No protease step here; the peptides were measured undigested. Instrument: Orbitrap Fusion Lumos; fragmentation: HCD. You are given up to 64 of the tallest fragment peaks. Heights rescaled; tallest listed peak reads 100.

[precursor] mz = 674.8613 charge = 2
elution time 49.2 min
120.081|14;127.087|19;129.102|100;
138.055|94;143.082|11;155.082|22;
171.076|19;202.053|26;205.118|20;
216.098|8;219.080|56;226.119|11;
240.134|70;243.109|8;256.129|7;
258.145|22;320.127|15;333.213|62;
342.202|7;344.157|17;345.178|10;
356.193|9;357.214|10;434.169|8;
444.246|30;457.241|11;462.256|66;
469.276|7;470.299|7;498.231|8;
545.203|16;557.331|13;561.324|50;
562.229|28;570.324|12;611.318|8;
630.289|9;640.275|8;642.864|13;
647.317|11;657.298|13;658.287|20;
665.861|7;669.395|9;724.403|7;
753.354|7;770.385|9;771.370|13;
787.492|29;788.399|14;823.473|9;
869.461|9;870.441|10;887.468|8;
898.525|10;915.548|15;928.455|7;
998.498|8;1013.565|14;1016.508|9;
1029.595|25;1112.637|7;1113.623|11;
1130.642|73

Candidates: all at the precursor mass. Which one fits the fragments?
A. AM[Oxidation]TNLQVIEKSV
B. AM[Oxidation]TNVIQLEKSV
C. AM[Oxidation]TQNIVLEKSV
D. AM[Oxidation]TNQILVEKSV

Best fit: D

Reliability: secure, 99%
Fragment assignments:
205.118 y2
333.213 y3
462.256 y4
561.324 y5
787.492 y7
915.548 y8
1029.595 y9
1130.642 y10
219.080 b2
320.127 b3
434.169 b4
562.229 b5
788.399 b7
887.468 b8
1016.508 b9
444.246 y4-18
898.525 y8-17
1112.637 y10-18
1113.623 y10-17
155.082 b2-64
256.129 b3-64
498.231 b5-64
545.203 b5-17
611.318 b6-64
657.298 b6-18
658.287 b6-17
724.403 b7-64
770.385 b7-18
771.370 b7-17
869.461 b8-18
870.441 b8-17
998.498 b9-18
642.864 p-64(2+)
665.861 p-18(2+)
216.098 int TN
240.134 int EK-18
243.109 int NQ
258.145 int EK
342.202 int LVE
344.157 int TNQ
345.178 int EKS
356.193 int NQI
357.214 int VEK
457.241 int TNQI
469.276 int NQIL
470.299 int LVEK